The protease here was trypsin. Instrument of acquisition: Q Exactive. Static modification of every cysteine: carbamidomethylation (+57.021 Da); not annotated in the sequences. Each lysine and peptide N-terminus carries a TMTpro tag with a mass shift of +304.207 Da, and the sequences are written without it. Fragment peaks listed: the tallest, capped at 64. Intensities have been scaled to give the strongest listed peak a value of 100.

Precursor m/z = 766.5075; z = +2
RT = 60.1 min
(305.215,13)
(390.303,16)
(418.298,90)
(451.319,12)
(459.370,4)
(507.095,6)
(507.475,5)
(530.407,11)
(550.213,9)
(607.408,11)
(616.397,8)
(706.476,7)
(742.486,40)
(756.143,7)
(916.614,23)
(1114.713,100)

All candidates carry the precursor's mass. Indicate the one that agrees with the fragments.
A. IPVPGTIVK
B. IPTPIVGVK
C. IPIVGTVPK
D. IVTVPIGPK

Choice B (IPTPIVGVK). Per candidate, the matched b and y ions number 3 for A, 7 for B, 3 for C and 3 for D.

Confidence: near certain, 99%
Fragment matches:
- 305.22: whole tag
- 390.30: a1
- 418.30: b1
- 451.32: y1
- 607.41: y3
- 616.40: b3
- 706.48: y4
- 916.61: y6
- 1114.71: y8